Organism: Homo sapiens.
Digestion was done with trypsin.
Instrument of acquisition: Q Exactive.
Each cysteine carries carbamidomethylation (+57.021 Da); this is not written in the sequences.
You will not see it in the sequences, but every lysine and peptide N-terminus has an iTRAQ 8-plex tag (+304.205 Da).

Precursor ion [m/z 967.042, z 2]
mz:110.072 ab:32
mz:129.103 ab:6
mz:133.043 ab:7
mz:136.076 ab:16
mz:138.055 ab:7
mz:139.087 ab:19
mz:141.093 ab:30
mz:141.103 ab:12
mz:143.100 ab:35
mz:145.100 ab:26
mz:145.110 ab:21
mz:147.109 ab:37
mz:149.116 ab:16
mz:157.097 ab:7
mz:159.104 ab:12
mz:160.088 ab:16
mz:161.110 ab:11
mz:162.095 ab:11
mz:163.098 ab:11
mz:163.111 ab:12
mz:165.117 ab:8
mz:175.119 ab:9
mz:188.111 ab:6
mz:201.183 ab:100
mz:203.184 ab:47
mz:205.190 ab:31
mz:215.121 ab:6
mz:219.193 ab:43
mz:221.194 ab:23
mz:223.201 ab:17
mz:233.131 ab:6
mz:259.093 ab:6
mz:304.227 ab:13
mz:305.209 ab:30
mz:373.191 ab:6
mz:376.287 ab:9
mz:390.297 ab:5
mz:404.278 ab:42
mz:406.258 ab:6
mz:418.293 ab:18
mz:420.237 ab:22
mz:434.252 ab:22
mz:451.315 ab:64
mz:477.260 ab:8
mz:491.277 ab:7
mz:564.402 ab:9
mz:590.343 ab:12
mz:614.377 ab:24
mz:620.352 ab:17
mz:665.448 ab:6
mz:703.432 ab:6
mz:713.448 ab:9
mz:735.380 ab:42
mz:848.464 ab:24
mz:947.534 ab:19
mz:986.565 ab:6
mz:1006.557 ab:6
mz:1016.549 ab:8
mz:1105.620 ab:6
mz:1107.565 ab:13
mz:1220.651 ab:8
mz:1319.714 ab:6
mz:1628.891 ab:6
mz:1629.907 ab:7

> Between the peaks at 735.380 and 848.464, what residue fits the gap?
The match is leucine or isoleucine (L/I): gap 113.084, residue mass 113.084.

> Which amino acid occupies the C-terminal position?
K, lysine.

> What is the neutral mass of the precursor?
It is 1932.069 Da, since (m/z − 1.00728) × 2 gives that value.

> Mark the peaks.
451.315 [y1]; 404.278 [b1]; 735.380 [b4]; 305.209 [intact tag]; 848.464 [b5]; 614.377 [y2]; 947.534 [b6]; 620.352 [b3]; 136.076 [imm(Y)]; 1107.565 [b7]; 713.448 [y3]; 376.287 [a1]; 1220.651 [b8]; 133.043 [imm(C(cam))]; 986.565 [y5]; 373.191 [internal LVC]; 1319.714 [b9]

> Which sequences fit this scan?
VTDDLVCLVYK
Confidence in the match: 0.99
Lower-ranked matches: none in contention

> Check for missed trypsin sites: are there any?
Missed sites: 0.

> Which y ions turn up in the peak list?
y1, y2, y3 and y5.

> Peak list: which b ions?
b1, b3, b4, b5, b6, b7, b8 and b9.

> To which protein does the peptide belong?
Signal recognition particle 9 kDa protein (SRP9, P49458), residues 42 to 52.